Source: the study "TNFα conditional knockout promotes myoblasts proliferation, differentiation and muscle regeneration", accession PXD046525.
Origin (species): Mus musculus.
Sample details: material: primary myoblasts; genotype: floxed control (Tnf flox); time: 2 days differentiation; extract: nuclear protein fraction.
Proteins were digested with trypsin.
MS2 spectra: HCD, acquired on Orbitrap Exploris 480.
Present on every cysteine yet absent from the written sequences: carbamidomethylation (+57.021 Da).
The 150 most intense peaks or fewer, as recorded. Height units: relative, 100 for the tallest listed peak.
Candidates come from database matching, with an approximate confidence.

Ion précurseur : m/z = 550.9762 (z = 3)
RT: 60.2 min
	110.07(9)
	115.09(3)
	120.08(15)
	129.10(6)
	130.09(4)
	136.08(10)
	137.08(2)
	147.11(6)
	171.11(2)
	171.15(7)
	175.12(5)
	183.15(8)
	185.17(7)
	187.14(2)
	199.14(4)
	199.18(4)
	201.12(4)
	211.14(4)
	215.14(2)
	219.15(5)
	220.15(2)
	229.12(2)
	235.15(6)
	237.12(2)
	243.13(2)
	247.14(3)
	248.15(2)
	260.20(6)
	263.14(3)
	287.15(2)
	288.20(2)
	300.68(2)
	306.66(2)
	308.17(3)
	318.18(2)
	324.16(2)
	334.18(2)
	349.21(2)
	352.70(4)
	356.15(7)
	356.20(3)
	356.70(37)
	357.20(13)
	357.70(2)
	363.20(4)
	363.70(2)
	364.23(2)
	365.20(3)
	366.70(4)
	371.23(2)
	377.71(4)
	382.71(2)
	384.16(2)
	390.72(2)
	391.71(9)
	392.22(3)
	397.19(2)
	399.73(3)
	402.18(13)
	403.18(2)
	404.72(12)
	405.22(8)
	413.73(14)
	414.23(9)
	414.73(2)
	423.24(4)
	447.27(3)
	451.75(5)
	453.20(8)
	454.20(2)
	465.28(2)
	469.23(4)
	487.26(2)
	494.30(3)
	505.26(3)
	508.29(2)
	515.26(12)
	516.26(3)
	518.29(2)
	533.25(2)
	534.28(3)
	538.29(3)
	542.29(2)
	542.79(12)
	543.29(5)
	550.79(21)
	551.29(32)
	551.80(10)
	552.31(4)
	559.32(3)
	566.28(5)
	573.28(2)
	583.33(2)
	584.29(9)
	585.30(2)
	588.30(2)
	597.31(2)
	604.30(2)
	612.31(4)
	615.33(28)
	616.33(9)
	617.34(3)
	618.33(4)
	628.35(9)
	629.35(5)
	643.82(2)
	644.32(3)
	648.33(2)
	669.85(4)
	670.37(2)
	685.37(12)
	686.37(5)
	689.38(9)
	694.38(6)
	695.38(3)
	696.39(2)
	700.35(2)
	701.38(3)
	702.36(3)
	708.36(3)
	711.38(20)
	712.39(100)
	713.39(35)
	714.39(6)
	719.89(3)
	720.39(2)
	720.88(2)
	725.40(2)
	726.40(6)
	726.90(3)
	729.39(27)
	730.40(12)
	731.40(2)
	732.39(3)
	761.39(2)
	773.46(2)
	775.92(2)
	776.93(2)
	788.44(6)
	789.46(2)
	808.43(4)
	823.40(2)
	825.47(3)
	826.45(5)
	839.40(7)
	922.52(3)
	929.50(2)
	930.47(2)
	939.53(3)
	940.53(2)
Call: TYHILTPLPPEELK (almost certain, 99%)
PTMs: none
Matched intensity: 56%
Cleavages seen: 9 of 13
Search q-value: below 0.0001
Source protein: Polynucleotide 5'-hydroxyl-kinase NOL9 (Nol9, Q3TZX8)
Residues: 637-650
Species: Mus musculus
Order taken from the database: T1-H3, P10-E12
Labelled peaks:
y1: 147.11
y2: 260.20
y5: 615.33
y5^2: 308.17
y6: 712.39
y6^2: 356.70
y7: 825.47
y8: 922.52
b3: 402.18
b4: 515.26
b5: 628.35
b6: 729.39
b6^2: 365.20
b7: 826.45
b7^2: 413.73
b8: 939.53
y1-H2O: 129.10
y1-NH3: 130.09
y3-H2O: 371.23
y6-H2O: 694.38
b6-H2O: 711.38
b6-H2O^2: 356.20
b7-H2O: 808.43
b7-H2O^2: 404.72
a2: 237.12
internal PL-CO: 183.15
internal PL: 211.14
internal EL: 243.13
internal PPE: 324.16
internal PEE: 356.15
internal HIL: 364.23
internal PPEE: 453.20
internal PEEL: 469.23
internal PPEEL: 566.28
Imm-H: 110.07
Imm-Y: 136.08
Imm-Y+i: 137.08
y6^2+i: 357.20
y6^2+2i: 357.70
b3+i: 403.18
b7-H2O^2+i: 405.22
b7^2+i: 414.23
b7^2+2i: 414.73
y5+i: 616.33
y5+2i: 617.34
b5+i: 629.35
y6-H2O+i: 695.38
y6+i: 713.39
y6+2i: 714.39
b6+i: 730.40
b8+i: 940.53